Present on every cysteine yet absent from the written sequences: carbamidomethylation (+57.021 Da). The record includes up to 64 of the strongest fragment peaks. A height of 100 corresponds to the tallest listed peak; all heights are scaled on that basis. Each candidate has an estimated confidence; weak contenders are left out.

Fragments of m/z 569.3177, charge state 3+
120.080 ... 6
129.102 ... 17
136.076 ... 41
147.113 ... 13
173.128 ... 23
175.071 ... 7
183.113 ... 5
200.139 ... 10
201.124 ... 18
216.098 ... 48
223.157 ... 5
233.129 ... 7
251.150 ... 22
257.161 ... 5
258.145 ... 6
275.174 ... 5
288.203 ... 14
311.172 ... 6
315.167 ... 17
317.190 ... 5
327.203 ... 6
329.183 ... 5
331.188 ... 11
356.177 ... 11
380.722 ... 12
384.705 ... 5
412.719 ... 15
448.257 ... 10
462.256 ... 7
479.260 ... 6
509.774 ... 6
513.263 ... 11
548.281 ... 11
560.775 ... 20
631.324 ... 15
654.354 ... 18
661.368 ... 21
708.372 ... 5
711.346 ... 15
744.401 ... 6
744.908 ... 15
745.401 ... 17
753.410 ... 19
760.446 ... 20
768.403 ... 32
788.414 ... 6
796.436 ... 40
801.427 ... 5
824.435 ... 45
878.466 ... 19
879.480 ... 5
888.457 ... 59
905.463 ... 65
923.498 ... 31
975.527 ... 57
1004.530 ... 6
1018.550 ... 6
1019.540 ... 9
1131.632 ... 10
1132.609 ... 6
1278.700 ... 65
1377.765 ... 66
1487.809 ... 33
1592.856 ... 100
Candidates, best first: {"LSQVFLIHHEQVQK": "99%"}
Modified residues: none | Elemental formula: C78H124N22O21 | Matched intensity: 52% | Bonds covered: 10 of 13 | Organism: Trichoplusia ni | Neutral mass: 1704.931 Da
Assignments: y13 at 1592.856 | y11 at 1377.765 | y7 at 905.463 | y10 at 1278.700 | internal SQ at 216.098 | y12-H2O at 1487.809 | y6 at 768.403 | a2 at 173.128 | internal IH at 251.150 | y12++ at 753.410 | b2 at 201.124 | y1-H2O at 129.102 | internal SQV at 315.167 | y12-NH3++ at 744.908 | y1 at 147.113 | y9 at 1131.632 | y13-NH3++ at 788.414 | y8++ at 509.774 | y8 at 1018.550 | b3-H2O at 311.172 | y2-NH3 at 258.145 | y12-H2O++ at 744.401 | Imm-F at 120.080 | y6++ at 384.705 | b3 at 329.183 | b2-H2O at 183.113 | y2-H2O at 257.161 | internal IH-CO at 223.157 | y2 at 275.174

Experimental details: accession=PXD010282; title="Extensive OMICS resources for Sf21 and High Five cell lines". The study covers Spodoptera frugiperda and Trichoplusia ni. The sample: strain: High Five; material: cells; extract: tryptic peptides, high pH reversed-phase prefractionated; method: MaxQuant Andromeda peak list, HCD FTMS. Proteolysis was carried out with trypsin. Fragments with a clear isotope pattern were recalculated as singly charged ions.